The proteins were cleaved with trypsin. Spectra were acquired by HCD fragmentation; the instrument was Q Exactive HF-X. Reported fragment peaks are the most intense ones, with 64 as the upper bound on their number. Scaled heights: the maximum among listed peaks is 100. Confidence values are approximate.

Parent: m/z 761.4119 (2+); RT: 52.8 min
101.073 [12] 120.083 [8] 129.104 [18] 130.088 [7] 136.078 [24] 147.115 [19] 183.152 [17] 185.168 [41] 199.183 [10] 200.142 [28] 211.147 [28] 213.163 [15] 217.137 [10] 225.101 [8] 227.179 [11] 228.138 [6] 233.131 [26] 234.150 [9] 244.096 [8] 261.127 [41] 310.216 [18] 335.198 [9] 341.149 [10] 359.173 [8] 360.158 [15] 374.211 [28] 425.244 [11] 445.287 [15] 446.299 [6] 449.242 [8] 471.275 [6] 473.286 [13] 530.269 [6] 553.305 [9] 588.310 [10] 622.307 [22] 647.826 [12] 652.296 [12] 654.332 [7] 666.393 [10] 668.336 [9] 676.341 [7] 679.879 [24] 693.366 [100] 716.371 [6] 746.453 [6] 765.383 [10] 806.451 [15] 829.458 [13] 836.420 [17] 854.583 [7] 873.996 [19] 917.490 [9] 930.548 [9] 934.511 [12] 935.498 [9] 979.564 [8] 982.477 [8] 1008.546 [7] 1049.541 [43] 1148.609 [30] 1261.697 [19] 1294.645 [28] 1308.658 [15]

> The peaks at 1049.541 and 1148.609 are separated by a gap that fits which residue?
The observed gap, 99.068, agrees with the residue mass of valine (V), 99.068.

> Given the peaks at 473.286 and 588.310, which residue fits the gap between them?
That is a gap of 115.024, so it matches aspartate (D) (residue mass 115.027).

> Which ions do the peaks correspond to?
  147.115 y_1 +K
  335.198 y_3 +ST
  449.242 y_4 +N
  693.366 y_6 +PF
  806.451 y_7 +I
  934.511 y_8 +Q
  1049.541 y_9 +D
  1148.609 y_10 +V
  1261.697 y_11 +L
  679.879 y_12^2 +P
  261.127 b_2 +YP
  374.211 b_3 +L
  473.286 b_4 +V
  588.310 b_5 +D
  716.371 b_6 +Q
  829.458 b_7 +I
  129.104 y_1-H2O
  130.088 y_1-NH3
  676.341 y_6-NH3
  917.490 y_8-NH3
  233.131 a_2
  445.287 a_4
  183.152 int. PL-CO
  185.168 int. LV-CO
  211.147 int. PL
  213.163 int. LV
  244.096 int. DQ
  310.216 int. PLV
  425.244 int. PLVD
  553.305 int. PLVDQ
  666.393 int. PLVDQI
  101.073 Imm-Q
  120.083 Imm-F
  136.078 Imm-Y

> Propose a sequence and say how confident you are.
YPLVDQIPFNSTK
Assignment confidence: 0.99
Probable second peptide in the scan: NIPFDVALSSDTSR (2+, m/z 761.39): b_2 228.138, y_6 652.296, y_7 765.383, y_8 836.420, y_9 935.498, y_12 1294.645